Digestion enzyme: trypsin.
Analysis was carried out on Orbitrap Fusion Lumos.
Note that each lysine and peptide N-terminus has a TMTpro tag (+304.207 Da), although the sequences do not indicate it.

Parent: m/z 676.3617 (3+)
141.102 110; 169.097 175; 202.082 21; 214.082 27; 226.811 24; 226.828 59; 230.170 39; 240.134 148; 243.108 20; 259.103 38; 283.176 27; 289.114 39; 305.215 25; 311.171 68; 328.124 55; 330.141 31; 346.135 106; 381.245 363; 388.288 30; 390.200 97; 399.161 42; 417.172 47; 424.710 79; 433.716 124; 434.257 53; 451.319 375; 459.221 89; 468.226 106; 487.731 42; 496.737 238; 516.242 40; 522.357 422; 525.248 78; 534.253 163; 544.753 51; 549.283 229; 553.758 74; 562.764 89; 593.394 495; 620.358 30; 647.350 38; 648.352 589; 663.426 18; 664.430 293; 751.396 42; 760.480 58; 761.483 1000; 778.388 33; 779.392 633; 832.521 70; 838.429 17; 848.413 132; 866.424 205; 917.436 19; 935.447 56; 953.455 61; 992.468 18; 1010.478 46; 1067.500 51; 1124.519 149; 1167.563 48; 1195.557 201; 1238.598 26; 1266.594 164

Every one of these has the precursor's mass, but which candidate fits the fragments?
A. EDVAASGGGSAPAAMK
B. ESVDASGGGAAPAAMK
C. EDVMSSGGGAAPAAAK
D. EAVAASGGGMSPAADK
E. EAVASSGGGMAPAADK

The peptide is EDVMSSGGGAAPAAAK (C).

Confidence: almost certain
Ion assignments: 761.483 y5+, 779.392 b4+, 648.352 b3+, 593.394 y3+, 522.357 y2+, 451.319 y1+, 381.245 y5++, 664.430 y4+, 549.283 b2+, 866.424 b5+, 1195.557 b10+, 169.097 internal-AP, 1266.594 b11+, 1124.519 b9+, 240.134 internal-AAP, 848.413 b5-H2O+, 141.102 internal-AP-CO, 832.521 y6+, 311.171 internal-AAPA, 953.455 b6+, 935.447 b6-H2O+, 434.257 b1+, 1067.500 b8+, 1167.563 a10+, 1010.478 b7+, 751.396 a4+, 289.114 internal-SSGG, 259.103 internal-SGGG, 620.358 a3+, 1238.598 a11+, 305.215 tag ion, 202.082 internal-SGG, 243.108 internal-GGGA, 992.468 b7-H2O+, 838.429 a5+